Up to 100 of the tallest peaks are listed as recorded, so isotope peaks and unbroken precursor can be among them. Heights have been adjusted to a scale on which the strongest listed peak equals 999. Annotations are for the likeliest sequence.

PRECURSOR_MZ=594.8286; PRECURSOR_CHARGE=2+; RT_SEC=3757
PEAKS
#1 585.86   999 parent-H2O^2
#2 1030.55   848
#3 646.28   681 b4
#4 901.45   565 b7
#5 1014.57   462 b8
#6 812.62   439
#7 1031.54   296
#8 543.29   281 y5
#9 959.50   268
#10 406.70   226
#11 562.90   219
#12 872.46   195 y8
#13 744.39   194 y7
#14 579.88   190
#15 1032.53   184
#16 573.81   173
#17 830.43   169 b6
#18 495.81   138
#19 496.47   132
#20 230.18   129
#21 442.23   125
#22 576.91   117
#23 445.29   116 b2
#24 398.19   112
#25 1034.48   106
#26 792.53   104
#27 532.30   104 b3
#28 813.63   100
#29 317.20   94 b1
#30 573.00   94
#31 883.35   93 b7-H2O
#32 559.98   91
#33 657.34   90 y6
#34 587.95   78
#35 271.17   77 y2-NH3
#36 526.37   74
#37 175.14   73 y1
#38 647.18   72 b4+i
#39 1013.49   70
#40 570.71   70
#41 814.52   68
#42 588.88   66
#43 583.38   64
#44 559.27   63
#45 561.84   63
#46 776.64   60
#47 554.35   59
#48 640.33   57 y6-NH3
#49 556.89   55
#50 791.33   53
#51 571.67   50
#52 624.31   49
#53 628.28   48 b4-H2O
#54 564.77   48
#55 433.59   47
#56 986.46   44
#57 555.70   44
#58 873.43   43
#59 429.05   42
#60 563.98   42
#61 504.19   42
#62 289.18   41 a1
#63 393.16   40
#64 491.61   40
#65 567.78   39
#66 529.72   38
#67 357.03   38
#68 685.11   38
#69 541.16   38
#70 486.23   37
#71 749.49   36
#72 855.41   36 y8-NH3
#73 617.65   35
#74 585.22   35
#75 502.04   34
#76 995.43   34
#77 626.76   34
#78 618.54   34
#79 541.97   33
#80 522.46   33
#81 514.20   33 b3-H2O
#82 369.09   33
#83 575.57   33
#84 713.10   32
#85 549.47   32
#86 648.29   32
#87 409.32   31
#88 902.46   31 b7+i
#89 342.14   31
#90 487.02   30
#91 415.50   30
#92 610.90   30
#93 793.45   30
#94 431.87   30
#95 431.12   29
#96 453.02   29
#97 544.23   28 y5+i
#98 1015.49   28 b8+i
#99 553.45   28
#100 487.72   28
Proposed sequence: [+229.1629]-SQSNPSALR
Confidence in the match: 0.99
Lower-ranked matches: -
Modified residues: a TMT 6/10/11-plex tag on the N-terminus
Elemental formula: C46[13C]4H86N15[15N]O17
Precursor error: -2.9 ppm
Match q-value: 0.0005
Taxon: Rattus norvegicus
Measured neutral mass: 1187.643 Da
Cleavage: one end was not made by the enzyme
Residues whose order the peaks leave open: P5-S6

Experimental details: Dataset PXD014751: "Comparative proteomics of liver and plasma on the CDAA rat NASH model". The sample material stems from Rattus norvegicus. Experimental condition: strain: Han Wistar (RjHan:WI); time: 12 weeks on diet; diet: CDAA and CSAA animals mixed in one TMT plex. Cleavage enzyme: trypsin. Precursors were fragmented using CID; instrument: Orbitrap Fusion Lumos. Expect fragment mass errors of up to 0.5 m/z.